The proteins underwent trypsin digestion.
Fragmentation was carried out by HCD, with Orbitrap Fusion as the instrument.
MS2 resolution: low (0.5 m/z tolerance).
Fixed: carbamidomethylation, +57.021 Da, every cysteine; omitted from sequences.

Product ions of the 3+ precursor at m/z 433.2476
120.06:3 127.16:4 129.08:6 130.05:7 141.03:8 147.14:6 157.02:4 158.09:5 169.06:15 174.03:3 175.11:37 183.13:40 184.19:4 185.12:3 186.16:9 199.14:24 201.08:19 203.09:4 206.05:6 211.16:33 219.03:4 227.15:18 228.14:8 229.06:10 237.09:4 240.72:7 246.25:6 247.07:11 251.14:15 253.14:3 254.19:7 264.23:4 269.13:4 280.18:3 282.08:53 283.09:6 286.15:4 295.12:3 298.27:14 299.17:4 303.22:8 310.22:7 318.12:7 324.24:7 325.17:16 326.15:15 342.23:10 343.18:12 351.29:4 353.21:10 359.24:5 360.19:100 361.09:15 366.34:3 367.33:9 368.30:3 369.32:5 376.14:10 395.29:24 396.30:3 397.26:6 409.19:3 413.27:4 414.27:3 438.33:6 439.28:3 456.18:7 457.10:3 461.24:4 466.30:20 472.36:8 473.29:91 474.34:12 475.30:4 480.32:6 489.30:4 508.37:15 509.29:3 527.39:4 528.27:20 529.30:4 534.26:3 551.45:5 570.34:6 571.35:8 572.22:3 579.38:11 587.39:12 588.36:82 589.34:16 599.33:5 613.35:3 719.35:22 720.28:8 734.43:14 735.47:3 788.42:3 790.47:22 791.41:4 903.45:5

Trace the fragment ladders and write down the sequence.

Neutral mass 1296.721 Da (precursor m/z 433.2476, 3+).

In the y series, reading runs from the C-terminus and begins at water plus a proton (19.018):
y1 175.11: +156.09 = R
y2 303.22: +128.11 = K/Q
y3 360.19: +56.97 = G
y4 473.29: +113.10 = L/I
y5 588.36: +115.07 = D
y6 719.35: +130.99 = M
y7 790.47: +71.12 = A
y8 903.45: +112.98 = L/I
From the final y ion to the full peptide (MH+): 394.28 = residues not identified by this step

b series read N-terminus first; origin at a proton (1.007):
b2 227.15: +226.14 = a gap that could be E + P, or L/I + L/I
b3 298.27: +71.12 = A
b4 395.29: +97.02 = P
b5 508.37: +113.08 = L/I
b6 579.38: +71.01 = A

Putting the steps together: (226.14 Da)APLAMDLG(K/Q)R. This is not a full sequence. Each L may be isoleucine.

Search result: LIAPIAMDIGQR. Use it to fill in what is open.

The gap of 226.14 is LI, calculated 226.168.
Whole peptide: calculated 1296.722 Da, measured 1296.721.

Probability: 99%
Fragment ions: 360.19 -> y(3), 473.29 -> y(4), 588.36 -> y(5), 175.11 -> y(1), 199.14 -> a(2), 395.29 -> b(4), 790.47 -> y(7), 719.35 -> y(6), 227.15 -> b(2), 589.34 -> y(5) iso1, 361.09 -> y(3) iso1, 508.37 -> b(5), 298.27 -> b(3), 343.18 -> y(3)-NH3, 474.34 -> y(4) iso1, 579.38 -> b(6), 342.23 -> y(3)-H2O, 367.33 -> a(4), 303.22 -> y(2), 720.28 -> y(6) iso1, 570.34 -> y(5)-H2O, 158.09 -> y(1)-NH3, 903.45 -> y(8), 791.41 -> y(7) iso1, 396.30 -> b(4) iso1, 280.18 -> b(3)-H2O, 509.29 -> b(5) iso1